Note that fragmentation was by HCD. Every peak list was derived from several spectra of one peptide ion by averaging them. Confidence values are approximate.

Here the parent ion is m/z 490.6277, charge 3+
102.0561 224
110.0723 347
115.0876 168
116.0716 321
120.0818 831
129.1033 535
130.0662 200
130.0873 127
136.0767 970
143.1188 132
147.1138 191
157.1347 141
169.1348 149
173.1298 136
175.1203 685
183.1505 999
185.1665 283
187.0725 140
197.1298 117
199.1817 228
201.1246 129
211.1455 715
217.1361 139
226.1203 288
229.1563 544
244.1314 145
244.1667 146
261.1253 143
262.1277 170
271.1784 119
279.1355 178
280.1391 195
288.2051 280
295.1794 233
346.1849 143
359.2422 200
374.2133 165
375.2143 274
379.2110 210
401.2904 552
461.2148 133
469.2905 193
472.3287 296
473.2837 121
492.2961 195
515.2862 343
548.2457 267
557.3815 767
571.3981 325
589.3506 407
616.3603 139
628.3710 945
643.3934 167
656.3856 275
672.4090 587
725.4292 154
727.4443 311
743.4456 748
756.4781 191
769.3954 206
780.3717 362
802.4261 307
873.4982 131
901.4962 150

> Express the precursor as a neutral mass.
By the relation M = (m/z − 1.00728) × 3, M is 1468.861 Da.

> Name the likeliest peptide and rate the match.
KAISDLVADGVLIR (firm, 99%)

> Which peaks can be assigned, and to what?
175.12,y1
271.18,y2-NH3
288.21,y2
401.29,y3
515.29,b5
557.38,y5
628.37,b6
672.41,y6
725.43,y7-H2O
727.44,b7
743.45,y7

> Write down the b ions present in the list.
b5, b6 and b7.

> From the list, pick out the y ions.
y1, y2, y3, y5, y6 and y7.

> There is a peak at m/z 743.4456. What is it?
m/z 743.4456 is labelled y7, which refers to the last 7 residues (ADGVLIR), charge 1+.

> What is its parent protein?
Probable fructoselysine utilization operon transcriptional repressor (frlR, P45544), residues 54 to 67.